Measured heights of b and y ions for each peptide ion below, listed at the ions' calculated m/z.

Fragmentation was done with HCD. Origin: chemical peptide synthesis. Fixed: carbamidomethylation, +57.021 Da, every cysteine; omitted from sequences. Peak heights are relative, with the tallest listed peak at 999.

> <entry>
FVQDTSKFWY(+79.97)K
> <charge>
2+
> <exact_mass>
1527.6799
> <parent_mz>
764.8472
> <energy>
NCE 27
mass & relative abundance & Ion \\
1382.582 & 190 & b10 \\
1381.619 & 50 & y10 \\
1282.550 & 290 & y9 \\
1154.492 & 999 & y8 \\
1139.552 & 370 & b9 \\
1039.465 & 649 & y7 \\
953.473 & 290 & b8 \\
938.417 & 509 & y6 \\
851.385 & 200 & y5 \\
806.404 & 120 & b7 \\
723.290 & 649 & y4 \\
691.313 & 929 & y10 2+ \\
678.309 & 110 & b6 \\
641.779 & 919 & y9 2+ \\
591.277 & 150 & b5 \\
577.750 & 110 & y8 2+ \\
576.222 & 470 & y3 \\
520.236 & 50 & y7 2+ \\
490.230 & 250 & b4 \\
390.142 & 799 & y2 \\
375.203 & 330 & b3 \\
247.144 & 659 & b2 \\
147.113 & 240 & y1 \\
END

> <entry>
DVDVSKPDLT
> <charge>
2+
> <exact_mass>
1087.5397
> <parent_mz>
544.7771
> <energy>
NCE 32
mass & relative abundance & Ion \\
969.489 & 30 & b9 \\
874.452 & 999 & y8 \\
856.405 & 140 & b8 \\
759.425 & 300 & y7 \\
660.356 & 779 & y6 \\
573.324 & 230 & y5 \\
516.230 & 30 & b5 \\
445.229 & 789 & y4 \\
429.198 & 80 & b4 \\
330.130 & 859 & b3 \\
233.150 & 60 & y2 \\
215.103 & 799 & b2 \\
120.066 & 210 & y1 \\
END

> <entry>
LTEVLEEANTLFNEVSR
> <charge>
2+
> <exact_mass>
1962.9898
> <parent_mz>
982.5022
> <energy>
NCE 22
mass & relative abundance & Ion \\
1789.885 & 40 & b16 \\
1749.865 & 20 & y15 \\
1702.853 & 140 & b15 \\
1620.823 & 70 & y14 \\
1603.785 & 130 & b14 \\
1521.754 & 460 & y13 \\
1474.742 & 70 & b13 \\
1408.670 & 679 & y12 \\
1360.699 & 200 & b12 \\
1279.628 & 589 & y11 \\
1213.631 & 210 & b11 \\
1150.585 & 779 & y10 \\
1100.547 & 330 & b10 \\
1079.548 & 839 & y9 \\
999.499 & 200 & b9 \\
965.505 & 539 & y8 \\
925.960 & 20 & y16 2+ \\
885.456 & 410 & b8 \\
875.436 & 120 & y15 2+ \\
864.457 & 579 & y7 \\
814.419 & 350 & b7 \\
810.915 & 80 & y14 2+ \\
761.381 & 90 & y13 2+ \\
751.373 & 999 & y6 \\
704.839 & 20 & y12 2+ \\
685.377 & 340 & b6 \\
604.305 & 589 & y5 \\
556.334 & 380 & b5 \\
490.262 & 220 & y4 \\
443.250 & 490 & b4 \\
361.219 & 310 & y3 \\
344.182 & 250 & b3 \\
262.151 & 669 & y2 \\
215.139 & 70 & b2 \\
175.119 & 160 & y1 \\
END

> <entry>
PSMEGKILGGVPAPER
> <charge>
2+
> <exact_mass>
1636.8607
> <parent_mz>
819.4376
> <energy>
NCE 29
mass & relative abundance & Ion \\
1540.815 & 51 & y15 \\
1322.743 & 119 & y13 \\
1193.700 & 305 & y12 \\
1136.679 & 102 & y11 \\
1069.571 & 186 & b11 \\
1008.584 & 576 & y10 \\
913.481 & 68 & b9 \\
895.500 & 999 & y9 \\
856.460 & 271 & b8 \\
782.416 & 965 & y8 \\
770.911 & 135 & y15 2+ \\
743.376 & 423 & b7 \\
727.395 & 85 & y14 2+ \\
668.373 & 51 & y6 \\
630.292 & 406 & b6 \\
597.354 & 68 & y12 2+ \\
569.304 & 593 & y5 \\
502.197 & 51 & b5 \\
445.175 & 271 & b4 \\
401.214 & 152 & y3 \\
316.133 & 102 & b3 \\
185.092 & 135 & b2 \\
175.119 & 152 & y1 \\
END

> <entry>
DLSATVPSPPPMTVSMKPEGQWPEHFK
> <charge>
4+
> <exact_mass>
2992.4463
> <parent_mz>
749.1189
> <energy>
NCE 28
mass & relative abundance & Ion \\
1254.590 & 107 & y10 \\
1204.082 & 48 & y21 2+ \\
1155.556 & 71 & y20 2+ \\
1112.040 & 178 & y19 2+ \\
1063.514 & 250 & y18 2+ \\
1028.495 & 59 & y8 \\
1014.987 & 214 & y17 2+ \\
983.487 & 48 & b19 2+ \\
971.473 & 48 & y7 \\
966.461 & 107 & y16 2+ \\
900.941 & 95 & y15 2+ \\
870.439 & 59 & b17 2+ \\
868.441 & 48 & b9 \\
843.415 & 71 & y6 \\
803.057 & 48 & y21 3+ \\
800.882 & 83 & y13 2+ \\
771.388 & 59 & b8 \\
741.696 & 999 & y19 3+ \\
709.345 & 297 & y18 3+ \\
691.846 & 83 & y11 2+ \\
684.356 & 48 & b7 \\
676.994 & 71 & y17 3+ \\
657.336 & 155 & y5 \\
627.799 & 95 & y10 2+ \\
587.304 & 71 & b6 \\
534.257 & 36 & y13 3+ \\
488.235 & 71 & b5 \\
431.240 & 48 & y3 \\
316.150 & 83 & b3 \\
294.181 & 59 & y2 \\
229.118 & 143 & b2 \\
147.113 & 178 & y1 \\
END

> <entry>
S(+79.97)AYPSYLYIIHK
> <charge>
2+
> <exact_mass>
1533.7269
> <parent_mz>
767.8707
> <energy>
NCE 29
mass & relative abundance & Ion \\
1133.635 & 999 & y9 \\
1036.583 & 110 & y8 \\
949.551 & 90 & y7 \\
786.487 & 100 & y6 \\
673.403 & 100 & y5 \\
648.853 & 150 & y10 2+ \\
567.321 & 759 & y9 2+ \\
518.795 & 10 & y8 2+ \\
510.340 & 50 & y4 \\
402.106 & 370 & b3 \\
397.256 & 80 & y3 \\
284.172 & 100 & y2 \\
239.043 & 90 & b2 \\
147.113 & 30 & y1 \\
END

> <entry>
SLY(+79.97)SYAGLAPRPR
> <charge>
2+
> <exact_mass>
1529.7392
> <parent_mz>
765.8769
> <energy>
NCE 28
mass & relative abundance & Ion \\
1330.630 & 110 & y11 \\
1259.582 & 240 & b11 \\
1006.428 & 200 & b9 \\
935.391 & 170 & b8 \\
837.505 & 200 & y8 \\
822.307 & 120 & b7 \\
722.361 & 40 & y12 2+ \\
709.447 & 100 & y6 \\
694.248 & 80 & b5 \\
665.819 & 400 & y11 2+ \\
596.363 & 939 & y5 \\
544.304 & 689 & y10 2+ \\
531.185 & 50 & b4 \\
525.326 & 999 & y4 \\
500.788 & 360 & y9 2+ \\
444.153 & 150 & b3 \\
419.256 & 360 & y8 2+ \\
383.738 & 220 & y7 2+ \\
272.172 & 280 & y2 \\
201.123 & 40 & b2 \\
175.119 & 50 & y1 \\
END